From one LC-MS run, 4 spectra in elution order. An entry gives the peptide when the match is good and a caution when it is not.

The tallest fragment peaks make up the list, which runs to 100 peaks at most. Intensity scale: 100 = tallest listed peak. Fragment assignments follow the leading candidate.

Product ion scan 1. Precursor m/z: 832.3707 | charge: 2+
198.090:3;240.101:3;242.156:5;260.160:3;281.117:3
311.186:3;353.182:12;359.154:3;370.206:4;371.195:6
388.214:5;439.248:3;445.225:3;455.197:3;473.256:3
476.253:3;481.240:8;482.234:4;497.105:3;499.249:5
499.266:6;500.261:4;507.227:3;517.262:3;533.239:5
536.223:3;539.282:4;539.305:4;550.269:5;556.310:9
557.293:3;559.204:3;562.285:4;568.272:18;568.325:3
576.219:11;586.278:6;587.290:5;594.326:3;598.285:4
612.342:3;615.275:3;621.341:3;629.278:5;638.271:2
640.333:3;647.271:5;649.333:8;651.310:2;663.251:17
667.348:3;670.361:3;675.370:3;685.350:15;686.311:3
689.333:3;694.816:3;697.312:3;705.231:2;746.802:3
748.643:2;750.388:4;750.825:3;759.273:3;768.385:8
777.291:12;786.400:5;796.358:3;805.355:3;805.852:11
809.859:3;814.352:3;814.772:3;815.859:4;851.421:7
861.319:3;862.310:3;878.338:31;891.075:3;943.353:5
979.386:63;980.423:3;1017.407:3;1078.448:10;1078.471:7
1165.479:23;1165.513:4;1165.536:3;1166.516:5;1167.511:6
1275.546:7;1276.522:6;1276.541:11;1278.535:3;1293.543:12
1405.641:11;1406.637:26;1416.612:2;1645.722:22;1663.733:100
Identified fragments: {"b2-H2O": 240.101, "b3-H2O": 353.182, "int. QLQ": 370.206, "b3": 371.195, "b4-H2O": 481.240, "b4-NH3": 482.234, "b4": 499.249, "b5-H2O": 568.272, "y4": 576.219, "b5": 586.278, "y11-H2O^2": 638.271, "y11^2": 647.271, "y5": 663.251, "b6-H2O": 667.348, "b6": 685.350, "y12-H2O^2": 694.816, "y6-H2O": 759.273, "b7-H2O": 768.385, "y6": 777.291, "b7": 786.400, "y7-NH3": 861.319, "y7": 878.338, "y8": 979.386, "y9": 1078.448, "y10": 1165.479, "y11-H2O": 1275.546, "y11-NH3": 1276.522, "y11-H2O+i": 1276.541, "y11": 1293.543, "y12": 1406.637, "parent": 1663.733}
Assignment: EQLQSVTTNSGY(ph)TR
Chance of being right: 0.99
Other contenders: nothing close
Calculated mass: 1662.7250 Da; Organism: Homo sapiens

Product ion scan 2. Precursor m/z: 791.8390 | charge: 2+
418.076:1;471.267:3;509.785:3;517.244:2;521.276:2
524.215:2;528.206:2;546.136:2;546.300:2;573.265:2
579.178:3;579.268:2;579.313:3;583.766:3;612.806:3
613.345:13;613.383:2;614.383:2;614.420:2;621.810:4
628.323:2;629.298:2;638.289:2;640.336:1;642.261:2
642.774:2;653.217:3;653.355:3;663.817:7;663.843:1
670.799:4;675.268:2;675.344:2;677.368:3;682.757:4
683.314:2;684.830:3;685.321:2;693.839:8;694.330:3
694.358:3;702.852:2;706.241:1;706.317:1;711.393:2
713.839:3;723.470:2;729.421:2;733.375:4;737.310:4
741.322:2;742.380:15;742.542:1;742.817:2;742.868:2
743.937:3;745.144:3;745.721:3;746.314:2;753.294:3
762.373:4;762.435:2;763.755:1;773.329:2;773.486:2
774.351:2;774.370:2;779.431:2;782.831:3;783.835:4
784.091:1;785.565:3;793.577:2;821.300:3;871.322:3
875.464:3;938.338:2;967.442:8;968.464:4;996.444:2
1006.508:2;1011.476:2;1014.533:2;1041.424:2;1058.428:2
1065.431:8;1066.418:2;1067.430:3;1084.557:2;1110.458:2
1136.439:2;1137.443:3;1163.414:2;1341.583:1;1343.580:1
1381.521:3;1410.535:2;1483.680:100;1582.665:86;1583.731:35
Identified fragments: {"y5": 546.300, "y11^2": 629.298, "y12-H3PO4^2": 663.817, "y6": 675.344, "y13^2": 741.322, "y7": 762.373, "parent-H2O^2": 782.831, "b7": 821.300, "y8": 875.464, "y9": 1006.508, "b10": 1136.439, "b10+i": 1137.443, "parent": 1582.665}
Assignment: TGS(ph)HNMLSEVANSR
Chance of being right: 0.85
Other contenders: nothing close
Calculated mass: 1581.6607 Da; Organism: Homo sapiens

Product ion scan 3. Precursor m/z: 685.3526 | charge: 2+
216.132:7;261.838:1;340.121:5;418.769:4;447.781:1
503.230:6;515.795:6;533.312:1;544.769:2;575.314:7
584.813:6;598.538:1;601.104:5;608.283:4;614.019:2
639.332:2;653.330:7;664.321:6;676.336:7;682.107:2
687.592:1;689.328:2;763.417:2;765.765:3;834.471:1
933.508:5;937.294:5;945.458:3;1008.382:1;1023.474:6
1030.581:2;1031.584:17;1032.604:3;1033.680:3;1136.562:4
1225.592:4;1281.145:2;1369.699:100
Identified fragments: {"y2-H2O": 216.132, "b3": 340.121, "b10-H2O^2": 503.230, "y10^2": 515.795, "y11-H2O^2": 575.314, "parent-H2O^2": 676.336, "y7": 763.417, "y9": 933.508, "b10": 1023.474, "y10": 1030.581, "b11": 1136.562, "parent": 1369.699}
Assignment: SDHPGISITDLSK
Chance of being right: 0.90
Other contenders: nothing close
Calculated mass: 1368.6885 Da; Organism: Homo sapiens

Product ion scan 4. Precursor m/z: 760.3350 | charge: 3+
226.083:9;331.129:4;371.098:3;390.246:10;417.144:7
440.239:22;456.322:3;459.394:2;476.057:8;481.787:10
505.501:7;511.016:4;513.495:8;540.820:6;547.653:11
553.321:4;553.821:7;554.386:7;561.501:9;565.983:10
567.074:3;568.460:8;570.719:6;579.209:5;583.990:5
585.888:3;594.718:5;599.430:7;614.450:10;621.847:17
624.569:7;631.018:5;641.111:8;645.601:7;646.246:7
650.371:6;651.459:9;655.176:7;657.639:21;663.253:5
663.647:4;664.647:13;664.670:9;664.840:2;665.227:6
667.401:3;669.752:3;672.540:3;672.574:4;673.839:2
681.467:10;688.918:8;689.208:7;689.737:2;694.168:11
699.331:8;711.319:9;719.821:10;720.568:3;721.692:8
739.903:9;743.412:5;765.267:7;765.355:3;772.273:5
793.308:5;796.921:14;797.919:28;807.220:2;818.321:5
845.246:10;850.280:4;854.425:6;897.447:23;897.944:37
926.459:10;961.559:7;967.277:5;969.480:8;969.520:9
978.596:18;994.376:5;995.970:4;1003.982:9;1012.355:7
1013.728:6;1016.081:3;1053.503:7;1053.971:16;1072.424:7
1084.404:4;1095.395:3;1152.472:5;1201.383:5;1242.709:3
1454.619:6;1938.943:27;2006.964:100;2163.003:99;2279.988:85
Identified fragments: {"b4-H3PO4": 331.129, "y6^2": 390.246, "y3": 440.239, "y4": 553.321, "y10^2": 621.847, "y15^2": 897.447, "y15^2+i": 897.944, "y8-NH3": 961.559, "y17^2": 969.480, "y8": 978.596, "y18-H3PO4^2": 1003.982, "y10": 1242.709, "y18-H3PO4": 2006.964}
Assignment: SSS(ph)SGSDDYAYTQALLLHQR
Chance of being right: 0.50
Other contenders: S(ph)SSSGSDDYAYTQALLLHQR [0.25]; SS(ph)SSGSDDYAYTQALLLHQR [0.10]; SSSS(ph)GSDDYAYTQALLLHQR [0.05]
The site of the modification is ambiguous.
Organism: Homo sapiens

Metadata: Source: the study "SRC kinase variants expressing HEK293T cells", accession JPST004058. The sample comes from Homo sapiens. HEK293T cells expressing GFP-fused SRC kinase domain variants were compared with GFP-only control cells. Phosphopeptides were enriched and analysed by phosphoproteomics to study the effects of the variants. Sample conditions: strain: HEK293T; material: cell lysate; extract: TiO2 phosphopeptide enrichment. Enzymatic digestion was performed using trypsin.